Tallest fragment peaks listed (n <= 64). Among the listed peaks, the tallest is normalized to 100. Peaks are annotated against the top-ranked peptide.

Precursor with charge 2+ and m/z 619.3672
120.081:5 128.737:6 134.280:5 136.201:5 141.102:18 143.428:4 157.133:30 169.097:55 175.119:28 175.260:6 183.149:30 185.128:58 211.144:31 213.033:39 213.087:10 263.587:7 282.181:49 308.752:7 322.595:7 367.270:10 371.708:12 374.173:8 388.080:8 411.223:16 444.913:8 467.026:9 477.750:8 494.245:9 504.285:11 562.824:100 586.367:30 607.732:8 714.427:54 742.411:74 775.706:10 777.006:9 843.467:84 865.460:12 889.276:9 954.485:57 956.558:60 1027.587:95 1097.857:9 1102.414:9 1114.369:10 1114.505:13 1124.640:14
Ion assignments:
141.102	int. PA-28
157.133	int. AL-28
169.097	int. PA
175.119	y1
183.149	a2
185.128	int. AL
211.144	b2
282.181	b3
411.223	int. PALE
562.824	y10(2+)
586.367	y5
714.427	y6
843.467	y7
956.558	y8
1027.587	y9
1124.640	y10
Suggested sequence: LPALEQNILAR [0.99]
Calculated monoisotopic mass: 1236.7190 Da
Bond coverage: 7 of 10
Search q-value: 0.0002
Stretches of unproven order: N7-A10

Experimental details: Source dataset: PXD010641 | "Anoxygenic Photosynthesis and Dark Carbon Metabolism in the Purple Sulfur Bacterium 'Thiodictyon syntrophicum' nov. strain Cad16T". Material from Candidatus Thiodictyon syntrophicum str. Cad16 was analysed. Sample details: strain: Cad16T; genome: GCA_002813775.1; material: cells from in situ dialysis bag culture; medium: autotrophic Pfennig's medium II; setting: Lake Cadagno chemocline, in situ. Protein digestion was performed with trypsin. How were the spectra acquired? On Q Exactive, using HCD.